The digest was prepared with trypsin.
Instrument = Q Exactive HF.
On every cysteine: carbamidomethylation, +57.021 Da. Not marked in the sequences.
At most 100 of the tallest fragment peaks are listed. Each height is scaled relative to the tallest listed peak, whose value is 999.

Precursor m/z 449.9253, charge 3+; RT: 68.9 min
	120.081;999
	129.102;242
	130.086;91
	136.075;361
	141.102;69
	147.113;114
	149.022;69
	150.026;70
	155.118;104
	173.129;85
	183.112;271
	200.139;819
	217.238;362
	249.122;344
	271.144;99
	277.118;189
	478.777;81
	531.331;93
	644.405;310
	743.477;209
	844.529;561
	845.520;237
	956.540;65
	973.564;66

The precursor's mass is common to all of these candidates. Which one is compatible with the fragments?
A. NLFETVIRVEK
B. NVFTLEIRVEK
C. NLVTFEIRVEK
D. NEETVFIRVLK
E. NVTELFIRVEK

Best fit: A

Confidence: high, 99%
What each peak is: 147.11 (y1); 531.33 (y4); 644.41 (y5); 743.48 (y6); 844.53 (y7); 973.56 (b8); 129.10 (y1-H2O); 130.09 (y1-NH3); 956.54 (y8-NH3); 478.78 (y8-NH3^2); 200.14 (a2); 249.12 (int. FE-CO); 277.12 (int. FE); 120.08 (F immonium)